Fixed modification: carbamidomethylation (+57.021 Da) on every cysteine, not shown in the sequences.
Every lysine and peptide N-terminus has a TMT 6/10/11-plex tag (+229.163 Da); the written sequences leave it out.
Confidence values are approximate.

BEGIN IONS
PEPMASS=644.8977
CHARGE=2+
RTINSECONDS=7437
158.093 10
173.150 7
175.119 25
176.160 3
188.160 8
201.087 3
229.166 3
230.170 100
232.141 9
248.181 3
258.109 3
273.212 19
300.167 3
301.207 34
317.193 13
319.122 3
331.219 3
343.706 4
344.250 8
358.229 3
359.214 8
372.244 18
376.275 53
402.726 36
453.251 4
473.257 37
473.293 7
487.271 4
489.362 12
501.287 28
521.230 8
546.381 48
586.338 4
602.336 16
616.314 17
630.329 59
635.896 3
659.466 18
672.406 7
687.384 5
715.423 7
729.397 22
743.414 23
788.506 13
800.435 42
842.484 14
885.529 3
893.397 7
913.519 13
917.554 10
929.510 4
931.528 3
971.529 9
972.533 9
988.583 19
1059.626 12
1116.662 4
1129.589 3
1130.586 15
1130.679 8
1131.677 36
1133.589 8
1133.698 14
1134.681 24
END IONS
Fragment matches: 376.28 y(1), 489.36 y(2), 546.38 y(3), 659.47 y(4), 788.51 y(5), 917.55 y(6), 988.58 y(7), 301.21 b(1), 372.24 b(2), 501.29 b(3), 630.33 b(4), 743.41 b(5), 800.44 b(6), 913.52 b(7), 273.21 a(1), 344.25 a(2), 473.29 a(3), 602.34 a(4), 715.42 a(5), 885.53 a(7), 635.90 parent-H2O(2+), 201.09 AE internal, 230.17 cleaved tag
Proposed peptide: AAEEIGIK, probability 99%
PTMs: only the fixed ones
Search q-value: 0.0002
From protein: C-1-tetrahydrofolate synthase, cytoplasmic (MTHFD1, P11586)
Probably mixed in: EQELLEAAR, 2+, precursor 644.36. Ions: 175.12 y(1), 317.19 y(3), 487.27 b(2), 616.31 b(3), 672.41 y(6), 729.40 b(4), 842.48 b(5), 929.51 y(8), 971.53 b(6)

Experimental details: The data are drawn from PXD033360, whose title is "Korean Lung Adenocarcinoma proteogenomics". Source organism: Homo sapiens. Conditions of this sample: material: lung tissue; clinical group: never-smoker lung adenocarcinoma without EGFR or ALK alteration; extract: tryptic peptides, high-pH reversed-phase fraction, global proteome; fraction: 10. The protease here was trypsin. The fragmentation method was HCD, and the measurements were made on Q Exactive.